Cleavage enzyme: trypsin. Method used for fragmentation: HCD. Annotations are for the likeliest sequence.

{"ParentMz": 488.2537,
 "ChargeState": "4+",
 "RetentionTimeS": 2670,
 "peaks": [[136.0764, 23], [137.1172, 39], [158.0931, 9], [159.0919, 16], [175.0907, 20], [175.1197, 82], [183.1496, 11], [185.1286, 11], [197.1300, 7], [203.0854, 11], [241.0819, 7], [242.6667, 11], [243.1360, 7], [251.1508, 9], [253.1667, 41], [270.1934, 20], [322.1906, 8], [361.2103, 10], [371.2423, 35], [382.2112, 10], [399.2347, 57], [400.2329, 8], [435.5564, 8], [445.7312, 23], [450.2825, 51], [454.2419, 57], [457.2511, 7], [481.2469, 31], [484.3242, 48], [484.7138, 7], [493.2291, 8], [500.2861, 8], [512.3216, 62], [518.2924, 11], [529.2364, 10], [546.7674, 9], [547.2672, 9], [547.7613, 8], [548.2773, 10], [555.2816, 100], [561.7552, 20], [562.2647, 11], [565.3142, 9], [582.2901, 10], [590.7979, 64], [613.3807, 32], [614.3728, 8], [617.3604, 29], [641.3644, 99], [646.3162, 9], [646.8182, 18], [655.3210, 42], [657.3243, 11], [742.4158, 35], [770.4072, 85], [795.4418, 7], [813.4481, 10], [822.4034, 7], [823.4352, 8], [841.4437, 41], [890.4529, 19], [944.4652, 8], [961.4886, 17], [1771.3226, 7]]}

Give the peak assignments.
158.0931: y1-NH3
175.0907: int(AM-CO)
175.1197: y1
203.0854: int(AM)
243.1360: int(EL)
253.1667: b2-NH3
270.1934: b2
322.1906: y2
361.2103: y5 2+
371.2423: a3
382.2112: b3-NH3
399.2347: b3
400.2329: int(RDK)
445.7312: y7-NH3 2+
450.2825: y3
454.2419: y7 2+
481.2469: y8-NH3 2+
484.3242: a4
512.3216: b4
546.7674: y9-NH3 2+
547.2672: y9-NH3 2+ 13C
555.2816: y9 2+
565.3142: y4
582.2901: y10-NH3 2+
590.7979: y10 2+
641.3644: b5
646.3162: y11-H2O 2+
655.3210: y11 2+
742.4158: a6
770.4072: b6
813.4481: a7
823.4352: b7-H2O
841.4437: b7
890.4529: y7-NH3
961.4886: y8-NH3

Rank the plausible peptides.
IRELEEAMAGERDKFR - confident, 99%

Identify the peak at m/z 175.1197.
The annotation at m/z 175.1197 is y1, which stands for the last residue (R), charge 1+.

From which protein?
Lamin-B2 (LMNB2, Q03252), residues 335 to 350.

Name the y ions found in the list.
y1, y2, y3, y4, y5, y7, y9, y10 and y11.